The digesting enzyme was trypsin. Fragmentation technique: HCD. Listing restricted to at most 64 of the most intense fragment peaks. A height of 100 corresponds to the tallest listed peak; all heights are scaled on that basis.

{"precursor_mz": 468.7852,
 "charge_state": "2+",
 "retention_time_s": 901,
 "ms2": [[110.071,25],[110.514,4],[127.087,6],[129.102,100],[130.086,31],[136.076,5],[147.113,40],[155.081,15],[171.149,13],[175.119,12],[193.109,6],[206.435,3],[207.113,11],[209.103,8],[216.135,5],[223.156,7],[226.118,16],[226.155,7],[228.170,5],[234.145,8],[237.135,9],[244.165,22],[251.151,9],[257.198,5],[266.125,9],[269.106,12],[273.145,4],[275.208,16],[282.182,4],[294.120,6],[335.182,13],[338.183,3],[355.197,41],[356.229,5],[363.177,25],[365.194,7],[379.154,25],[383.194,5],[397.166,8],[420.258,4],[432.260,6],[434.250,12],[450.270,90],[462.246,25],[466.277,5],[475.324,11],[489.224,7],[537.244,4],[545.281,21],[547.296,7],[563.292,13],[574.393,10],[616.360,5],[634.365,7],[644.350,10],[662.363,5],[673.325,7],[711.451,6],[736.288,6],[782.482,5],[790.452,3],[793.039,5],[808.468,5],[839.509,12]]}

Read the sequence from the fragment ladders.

For precursor m/z 468.7852 and charge 2+: neutral mass 935.556 Da.

y ladder (C-terminus first), start = water + proton (19.018):
y1 147.113: +128.095 = K
y2 275.208: +128.095 = K
y4 475.324: +200.116 = possibly L/I + S, or T + V (order not shown)
y5 574.393: +99.069 = V
y6 711.451: +137.058 = H
y7 782.482: +71.031 = A
y8 839.509: +57.027 = G
Remainder from the last y ion to MH+: 97.05 = P

b series from the N-terminal end, starting value H+ (1.007):
b2 155.081: +154.074 = possibly G + P (order not shown)
b3 226.118: +71.037 = A
b4 363.177: +137.059 = H
b5 462.246: +99.069 = V
b6 563.292: +101.046 = T
b7 662.363: +99.071 = V
b8 790.452: +128.089 = K
The whole peptide (MH+ - H2O) lies 128.10 above the last b ion, matching K

matched_peptide = PGAHVTVKK; calculated_mass = 935.555 Da.

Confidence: 99%
Matched peaks: y1-H2O 129.102 | y1 147.113 | y1-NH3 130.086 | immonium H 110.071 | b4 363.177 | b5 462.246 | b6-H2O 545.281 | y2 275.208 | b3 226.118 | b2 155.081 | b6 563.292 | a4 335.182 | a5 434.250 | y8 839.509 | y4 475.324 | b7-H2O 644.350 | y5 574.393 | internal-GAH 266.125 | internal-GAHV 365.194 | a7 634.365 | a2 127.087 | y6 711.451 | b7 662.363 | y2-H2O 257.198 | y6++ 356.229 | y7 782.482 | y8++ 420.258 | b6-H2O++ 273.145 | internal-HVT 338.183 | b8 790.452